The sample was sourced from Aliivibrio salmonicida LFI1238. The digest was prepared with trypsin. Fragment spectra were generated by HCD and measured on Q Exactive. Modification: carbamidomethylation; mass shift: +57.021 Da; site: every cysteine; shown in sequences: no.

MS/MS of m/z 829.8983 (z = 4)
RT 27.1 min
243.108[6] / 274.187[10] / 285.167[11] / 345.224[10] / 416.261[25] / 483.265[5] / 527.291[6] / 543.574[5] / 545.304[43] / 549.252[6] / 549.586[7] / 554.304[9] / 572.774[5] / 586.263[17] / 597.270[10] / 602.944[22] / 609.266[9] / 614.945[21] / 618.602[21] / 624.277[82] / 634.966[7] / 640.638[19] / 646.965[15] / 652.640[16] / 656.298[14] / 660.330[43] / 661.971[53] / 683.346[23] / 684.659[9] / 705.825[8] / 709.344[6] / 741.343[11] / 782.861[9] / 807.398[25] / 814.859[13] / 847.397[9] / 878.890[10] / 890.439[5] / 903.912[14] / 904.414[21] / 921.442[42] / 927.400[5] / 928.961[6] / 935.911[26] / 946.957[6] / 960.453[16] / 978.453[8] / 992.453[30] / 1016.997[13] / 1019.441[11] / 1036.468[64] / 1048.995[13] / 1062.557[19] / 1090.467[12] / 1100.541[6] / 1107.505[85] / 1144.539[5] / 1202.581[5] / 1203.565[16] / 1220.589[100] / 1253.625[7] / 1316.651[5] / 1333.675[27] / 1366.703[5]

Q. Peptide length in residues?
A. 29 amino acid residues.

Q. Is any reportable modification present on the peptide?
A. Yep: oxidation on M7 and oxidation on M14.

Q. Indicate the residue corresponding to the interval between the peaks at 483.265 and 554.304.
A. Peak-to-peak difference 71.039; matches alanine (A), residue mass 71.037.

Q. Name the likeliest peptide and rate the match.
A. RQPTAEM[Oxidation]KADHEAM[Oxidation]QNLILADNFDEAAVR (prob. 99%)

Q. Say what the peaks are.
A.
1220.589 y11
1107.505 y10
624.277 b16+++
1036.468 y9
661.971 b17+++
545.304 y5
660.330 y6
921.442 y8
992.453 b17++
1333.675 y12
935.911 b16++
416.261 y4
807.398 y7
683.346 b6
904.414 y8-NH3
586.263 b15+++
1203.565 y11-NH3
814.859 b14++
1048.995 b18++
285.167 b2
741.343 b13++
1019.441 y9-NH3
878.890 b15++
345.224 y3
274.187 y2
554.304 b5
705.825 b12++
527.291 y5-H2O
243.108 int. QN
927.400 b16-NH3++
483.265 b4
543.574 b14+++
1144.539 b10
572.774 b10++
1202.581 y11-H2O
1316.651 y12-NH3

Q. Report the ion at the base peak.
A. The peak at m/z 1220.589 is assigned to y11, which represents the last 11 residues (LADNFDEAAVR), charge 1+.